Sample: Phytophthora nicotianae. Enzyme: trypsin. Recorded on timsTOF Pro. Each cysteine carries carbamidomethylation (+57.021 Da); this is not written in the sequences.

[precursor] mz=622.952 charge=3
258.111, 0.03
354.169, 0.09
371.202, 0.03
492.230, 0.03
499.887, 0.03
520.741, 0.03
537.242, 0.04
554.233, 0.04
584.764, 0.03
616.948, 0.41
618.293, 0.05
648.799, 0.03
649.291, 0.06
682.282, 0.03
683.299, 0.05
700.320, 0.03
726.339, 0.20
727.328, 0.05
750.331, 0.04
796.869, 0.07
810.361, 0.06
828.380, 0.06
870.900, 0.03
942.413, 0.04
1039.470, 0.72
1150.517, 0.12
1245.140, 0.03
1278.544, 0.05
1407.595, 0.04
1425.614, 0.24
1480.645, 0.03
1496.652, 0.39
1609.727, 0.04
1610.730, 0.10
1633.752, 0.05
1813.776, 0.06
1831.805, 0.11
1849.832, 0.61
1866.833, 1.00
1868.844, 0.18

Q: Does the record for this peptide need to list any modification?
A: Yep: deamidation on Q13.

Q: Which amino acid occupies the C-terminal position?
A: The residue is lysine (K).

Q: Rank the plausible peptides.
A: QEIAEEQPSEPHQ[+0.9840]ESK (0.95)

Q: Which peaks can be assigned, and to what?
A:
b2+ 258.111
b3-NH3+ 354.169
y4+ 492.230
p-H2O+++ 616.948
y11++ 648.799
b6-NH3+ 683.299
b6+ 700.320
y6+ 726.339
y14-NH3++ 796.869
b7-H2O+ 810.361
b7+ 828.380
y8+ 942.413
y9+ 1039.470
y10-NH3+ 1150.517
y11-H2O+ 1278.544
y12-H2O+ 1407.595
y12+ 1425.614
y13+ 1496.652
y14+ 1609.727
p+ 1866.833

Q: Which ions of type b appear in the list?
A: b2, b6 and b7.

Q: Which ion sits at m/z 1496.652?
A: The identity of the m/z 1496.652 peak is y13+: the last 13 residues (AEEQPSEPHQESK), charge 1+.